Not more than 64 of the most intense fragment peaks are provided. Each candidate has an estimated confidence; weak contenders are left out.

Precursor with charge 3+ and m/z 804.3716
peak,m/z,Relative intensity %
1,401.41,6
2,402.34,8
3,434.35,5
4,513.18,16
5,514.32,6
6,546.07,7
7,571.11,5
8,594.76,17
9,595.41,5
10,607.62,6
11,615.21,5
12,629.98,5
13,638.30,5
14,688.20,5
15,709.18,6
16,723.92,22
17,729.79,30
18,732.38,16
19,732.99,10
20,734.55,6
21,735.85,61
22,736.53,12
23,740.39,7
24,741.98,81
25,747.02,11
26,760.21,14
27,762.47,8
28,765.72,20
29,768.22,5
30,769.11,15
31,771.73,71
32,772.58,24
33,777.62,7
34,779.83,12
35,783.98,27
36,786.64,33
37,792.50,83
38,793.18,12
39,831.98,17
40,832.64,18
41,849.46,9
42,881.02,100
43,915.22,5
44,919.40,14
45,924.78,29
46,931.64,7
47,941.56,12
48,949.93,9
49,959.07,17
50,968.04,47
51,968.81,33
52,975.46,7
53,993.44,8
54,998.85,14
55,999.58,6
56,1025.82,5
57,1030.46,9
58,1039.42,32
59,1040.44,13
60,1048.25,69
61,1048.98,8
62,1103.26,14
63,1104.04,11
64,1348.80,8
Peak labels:
m/z 434.35: y7^2
m/z 513.18: y4
m/z 514.32: y4 iso1
m/z 594.76: y10^2
m/z 638.30: y11^2
m/z 732.38: y13^2
m/z 741.98: y20^3
m/z 771.73: p-H3PO4^3
m/z 831.98: y16-H3PO4^2
m/z 832.64: y15^2
m/z 849.46: y7-H2O
m/z 881.02: y16^2
m/z 924.78: y17^2
m/z 949.93: b18^2 or b19-H3PO4^2
m/z 959.07: y18-H2O^2
m/z 968.04: y18^2
m/z 993.44: y9-H3PO4
m/z 998.85: b19^2 or y19-H3PO4^2
m/z 1048.25: y19^2
Sequence: TSQC[Carbamidomethyl]SSPSLSTSPGS[Phospho]PTRPQIR
P(correct): 85%
Also possible: TSQC[Carbamidomethyl]SSPSLSTS[Phospho]PGSPTRPQIR (prob. 10%)
Theoretical neutral mass: 2410.0948 Da | Mass error: -0.8 ppm | Matched intensity: 46% | Backbone bonds with an ion: 11 of 21 | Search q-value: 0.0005 | Source protein: Zinc finger E-box-binding homeobox 1 (Zeb1, Q64318) | Protein positions: 288-309 | Order not fixed by the main ion series: T1-S2, S8-L9, S10-T11, P13-S15, P16-R18, P19-R22

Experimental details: Biological source: Mus musculus. Experimental condition: run type: fraction series; material: testis; extract: phosphopeptides, SCX-IMAC enrichment; fraction: 8. Protease: trypsin. Fragment spectra were generated by CID and measured on LTQ Orbitrap. Fragment masses are of low resolution, good to about 0.5 m/z.